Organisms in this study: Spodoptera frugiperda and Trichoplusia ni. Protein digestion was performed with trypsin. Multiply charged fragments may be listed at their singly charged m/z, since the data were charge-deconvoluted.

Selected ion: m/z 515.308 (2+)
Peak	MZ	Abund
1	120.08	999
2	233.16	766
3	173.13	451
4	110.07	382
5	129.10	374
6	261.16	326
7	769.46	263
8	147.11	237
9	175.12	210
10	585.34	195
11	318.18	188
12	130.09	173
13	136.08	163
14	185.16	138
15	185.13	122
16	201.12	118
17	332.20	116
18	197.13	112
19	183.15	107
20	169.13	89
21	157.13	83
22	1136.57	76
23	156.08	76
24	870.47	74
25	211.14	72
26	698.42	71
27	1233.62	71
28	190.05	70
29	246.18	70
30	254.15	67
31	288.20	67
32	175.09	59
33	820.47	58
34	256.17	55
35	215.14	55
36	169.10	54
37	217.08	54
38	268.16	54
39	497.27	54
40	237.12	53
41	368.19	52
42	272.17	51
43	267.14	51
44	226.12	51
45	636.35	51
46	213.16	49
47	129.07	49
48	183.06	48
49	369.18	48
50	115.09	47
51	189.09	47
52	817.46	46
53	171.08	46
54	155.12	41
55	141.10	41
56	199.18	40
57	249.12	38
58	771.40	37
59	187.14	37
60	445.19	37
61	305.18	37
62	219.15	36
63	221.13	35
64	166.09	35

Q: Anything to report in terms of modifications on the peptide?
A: No modification to report.

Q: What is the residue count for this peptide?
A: Length: 10 residues.

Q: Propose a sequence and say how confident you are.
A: FIALAPVGNK (99%)

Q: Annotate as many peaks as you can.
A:
120.08,F immonium
129.10,y1-H2O
130.09,y1-NH3
141.10,AP-CO internal
147.11,y1
157.13,IA-CO internal
169.10,AP internal
169.13,PV-CO internal
185.13,IA internal
197.13,PV internal
233.16,a2
256.17,ALA internal
261.16,b2
318.18,y3
332.20,b3
368.19,PVGN internal
497.27,y5-NH3
585.34,y6
698.42,y7
769.46,b8

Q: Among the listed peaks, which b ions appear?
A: b2, b3 and b8.

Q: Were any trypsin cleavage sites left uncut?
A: None.

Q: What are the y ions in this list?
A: y1, y3, y6 and y7.